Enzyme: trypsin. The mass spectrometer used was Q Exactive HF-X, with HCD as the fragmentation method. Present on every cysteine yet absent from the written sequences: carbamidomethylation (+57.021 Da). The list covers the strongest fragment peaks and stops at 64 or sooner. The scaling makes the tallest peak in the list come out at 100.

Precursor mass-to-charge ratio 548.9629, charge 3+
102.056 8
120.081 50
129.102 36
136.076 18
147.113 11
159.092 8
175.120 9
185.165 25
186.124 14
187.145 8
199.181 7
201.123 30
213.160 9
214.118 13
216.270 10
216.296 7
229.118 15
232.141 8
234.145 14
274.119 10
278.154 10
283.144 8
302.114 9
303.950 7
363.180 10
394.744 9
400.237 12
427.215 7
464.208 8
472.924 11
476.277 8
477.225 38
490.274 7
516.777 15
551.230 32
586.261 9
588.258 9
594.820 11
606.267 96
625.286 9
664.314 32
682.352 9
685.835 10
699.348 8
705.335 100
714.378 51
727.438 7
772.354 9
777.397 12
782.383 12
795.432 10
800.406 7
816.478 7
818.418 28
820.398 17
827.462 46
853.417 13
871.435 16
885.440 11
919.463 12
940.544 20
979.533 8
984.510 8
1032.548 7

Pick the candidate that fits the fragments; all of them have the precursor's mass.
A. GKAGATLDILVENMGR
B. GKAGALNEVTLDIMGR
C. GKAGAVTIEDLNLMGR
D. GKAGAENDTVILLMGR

GKAGATLDILVENMGR, listed as A. Matched b and y ions stand at 11 for A, 4 for B, 6 for C and 4 for D.

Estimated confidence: very strong, 99%
Identified fragments: imm(E) 102.056, y1 175.120, b2 186.124, y2 232.141, y3 363.180, y4 477.225, y5-18 588.258, y5 606.267, y6 705.335, b8 714.378, y7-18 800.406, y7 818.418, b9 827.462, b10 940.544